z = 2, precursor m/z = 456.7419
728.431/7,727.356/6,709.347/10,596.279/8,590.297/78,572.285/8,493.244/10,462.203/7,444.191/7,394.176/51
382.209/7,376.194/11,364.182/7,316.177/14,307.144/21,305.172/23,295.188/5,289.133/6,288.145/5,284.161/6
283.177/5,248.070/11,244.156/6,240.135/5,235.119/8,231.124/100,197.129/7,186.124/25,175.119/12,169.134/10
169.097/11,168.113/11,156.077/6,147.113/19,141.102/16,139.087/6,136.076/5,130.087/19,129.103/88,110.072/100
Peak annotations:
147.113	y1 +K
307.144	y2 +C(+57.02)
394.176	y3 +S
493.244	y4 +V
590.297	y5 +P
727.356	y6 +H
364.182	y6^2
186.124	b2 +GK
129.103	y1-18
130.087	y1-17
289.133	y2-18
572.285	y5-18
709.347	y6-18
168.113	b2-18
169.097	b2-17
305.172	b3-18
295.188	a3
169.134	PV-28 internal
197.129	PV internal
235.119	HP internal
248.070	SC(+57.02) internal
284.161	PVS internal
444.191	PVSC(+57.02) internal
110.072	imm H
First choice: GKHPVSC(+57.02)K (prob. 0.99)
Mods: carbamidomethylation on C7 | Molecular formula: C38H65N13O11S | Theoretical neutral mass: 911.4647 Da | Mass error: +5.0 ppm | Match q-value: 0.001 | Specificity: one end was not made by the enzyme | Order not fixed by the main ion series: G1-K2

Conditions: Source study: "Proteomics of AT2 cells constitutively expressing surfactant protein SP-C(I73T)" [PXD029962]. This one is from Mus musculus. Sample conditions: strain: C57BL/6J; material: isolated lung alveolar type 2 cells; genotype: Sftpc I73T knock-in with Emc3 deletion in AT2 cells (I73T/CreERT;Emc3 flox/flox). Digestion: trypsin. Which instrument and fragmentation? Q Exactive HF and HCD.